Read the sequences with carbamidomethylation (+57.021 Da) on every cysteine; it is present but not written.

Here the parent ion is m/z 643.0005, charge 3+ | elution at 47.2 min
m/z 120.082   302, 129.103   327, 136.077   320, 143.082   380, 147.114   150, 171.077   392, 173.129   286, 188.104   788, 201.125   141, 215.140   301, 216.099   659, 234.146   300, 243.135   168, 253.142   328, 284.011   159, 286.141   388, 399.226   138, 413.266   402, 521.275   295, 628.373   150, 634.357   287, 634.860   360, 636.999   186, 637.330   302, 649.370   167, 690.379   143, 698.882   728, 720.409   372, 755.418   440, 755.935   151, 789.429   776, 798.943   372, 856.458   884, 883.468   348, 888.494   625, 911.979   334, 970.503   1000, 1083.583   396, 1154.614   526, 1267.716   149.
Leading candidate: NTDSIELALSYAKTWSK (99%)
Modifications: none | Molecular formula: C86H135N21O29 | Monoisotopic mass: 1925.9735 Da | Precursor mass error: +3.2 ppm | Measured neutral mass: 1925.980 Da | Stretches of unproven order: N1-T2, T14-W15
Peak labels:
| m/z | ion |
|---|---|
| 129.10 | y1-H2O |
| 136.08 | Imm-Y |
| 147.11 | y1 |
| 173.13 | internal SI-CO |
| 188.10 | a2 |
| 201.13 | internal SI |
| 215.14 | internal IE-CO |
| 216.10 | b2 |
| 234.15 | y2 |
| 243.14 | internal IE |
| 521.28 | y4 |
| 634.36 | y11 2+ |
| 634.86 | y11 2+ iso1 |
| 637.00 | parent-H2O 3+ |
| 637.33 | parent-NH3 3+ |
| 649.37 | y5 |
| 690.38 | y12-NH3 2+ |
| 698.88 | y12 2+ |
| 720.41 | y6 |
| 755.42 | y13 2+ |
| 798.94 | y14 2+ |
| 856.46 | y15 2+ |
| 883.47 | y7 |
| 970.50 | y8 |
| 1083.58 | y9 |
| 1154.61 | y10 |
| 1267.72 | y11 |

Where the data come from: Species of origin: Homo sapiens. Protein digestion was performed with trypsin. Fragmentation by HCD.